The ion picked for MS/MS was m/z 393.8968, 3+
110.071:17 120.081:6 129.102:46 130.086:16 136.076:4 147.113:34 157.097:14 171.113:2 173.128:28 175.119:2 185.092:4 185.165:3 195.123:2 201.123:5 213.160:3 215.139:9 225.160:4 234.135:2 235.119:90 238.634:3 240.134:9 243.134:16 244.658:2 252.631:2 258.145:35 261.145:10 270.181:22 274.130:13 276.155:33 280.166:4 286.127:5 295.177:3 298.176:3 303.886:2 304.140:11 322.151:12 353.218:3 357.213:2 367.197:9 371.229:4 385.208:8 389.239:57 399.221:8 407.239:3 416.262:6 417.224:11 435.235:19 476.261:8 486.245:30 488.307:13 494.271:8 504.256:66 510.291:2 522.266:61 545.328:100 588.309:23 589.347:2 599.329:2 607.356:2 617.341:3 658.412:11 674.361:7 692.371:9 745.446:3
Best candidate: HPSLSIGVLEK, probability 0.99
Theoretical neutral mass: 1178.6659 Da | Mass error: +2.2 ppm | Intensity explained: 84% | Bonds covered: 9 of 10 | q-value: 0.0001 | Residues whose order the peaks leave open: H1-P2
Annotated peaks:
110.071  imm H
129.102  y1-H2O
130.086  y1-NH3
147.113  y1
157.097  int. GV
171.113  int. IG
173.128  int. SL-CO
185.092  int. PS
185.165  int. VL-CO
195.123  y3++
201.123  int. SL
213.160  int. VL
215.139  int. LE-CO
235.119  b2
243.134  int. LE
244.658  y4++
252.631  b5-H2O++
258.145  y2-H2O
270.181  int. IGV
276.155  y2
280.166  int. PSL-H2O
298.176  int. PSL
304.140  b3-H2O
322.151  b3
357.213  int. SIGV
371.229  y3-H2O
385.208  int. PSLS
389.239  y3
399.221  int. GVLE
407.239  a4
417.224  b4-H2O
435.235  b4
488.307  y4
494.271  a5
504.256  b5-H2O
522.266  b5
545.328  y5
617.341  b6-H2O
658.412  y6
674.361  b7-H2O
692.371  b7
745.446  y7

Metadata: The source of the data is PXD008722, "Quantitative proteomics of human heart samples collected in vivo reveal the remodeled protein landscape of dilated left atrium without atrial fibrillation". In terms of species, the sample is from Homo sapiens. Experimental condition: material: right atrium biopsy; clinical group: mitral valve regurgitation; fraction: 7. Enzymatic digestion was performed using trypsin. Spectra were recorded on Q Exactive using HCD fragmentation.